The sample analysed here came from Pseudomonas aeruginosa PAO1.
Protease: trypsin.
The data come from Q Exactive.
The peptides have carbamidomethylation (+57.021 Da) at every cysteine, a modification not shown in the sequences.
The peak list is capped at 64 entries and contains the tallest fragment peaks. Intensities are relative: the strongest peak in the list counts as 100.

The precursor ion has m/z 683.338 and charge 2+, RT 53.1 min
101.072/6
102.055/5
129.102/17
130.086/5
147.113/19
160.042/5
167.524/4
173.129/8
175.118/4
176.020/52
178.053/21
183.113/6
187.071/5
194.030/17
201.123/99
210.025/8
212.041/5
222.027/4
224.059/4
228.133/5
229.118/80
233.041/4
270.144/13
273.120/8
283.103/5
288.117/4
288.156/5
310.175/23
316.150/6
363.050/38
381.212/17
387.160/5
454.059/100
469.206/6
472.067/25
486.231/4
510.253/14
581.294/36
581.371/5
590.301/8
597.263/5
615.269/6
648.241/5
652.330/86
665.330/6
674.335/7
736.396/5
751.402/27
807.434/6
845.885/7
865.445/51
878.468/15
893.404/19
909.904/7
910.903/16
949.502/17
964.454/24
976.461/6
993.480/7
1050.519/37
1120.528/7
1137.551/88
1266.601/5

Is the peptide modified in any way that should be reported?
Modifications to report: none.

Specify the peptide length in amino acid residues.
13 amino acid residues.

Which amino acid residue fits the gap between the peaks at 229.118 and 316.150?
Taking the difference yields 87.032, in agreement with serine (S), residue mass 87.032.

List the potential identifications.
VESGQNVAAEAYK - 99%

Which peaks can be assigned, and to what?
mz,ion
101.072,imm. Q
102.055,imm. E
129.102,y1-H2O
130.086,y1-NH3
147.113,y1
201.123,a2
229.118,b2
273.120,int SGQ
288.156,a3
310.175,y2
316.150,b3
381.212,y3
387.160,int SGQN
510.253,y4
581.294,y5
597.263,b6-H2O
615.269,b6
652.330,y6
674.335,parent-H2O++
751.402,y7
865.445,y8
976.461,y9-NH3
1050.519,y10
1120.528,y11-NH3
1137.551,y11
1266.601,y12

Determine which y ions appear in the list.
y1, y2, y3, y4, y5, y6, y7, y8, y10, y11 and y12.

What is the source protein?
Phosphomannomutase/phosphoglucomutase (CAZ10_32300, A0A231ZZI0), residues 160 to 172; number of other genes with the same peptide: 7.

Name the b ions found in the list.
b2, b3 and b6.

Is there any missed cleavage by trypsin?
None.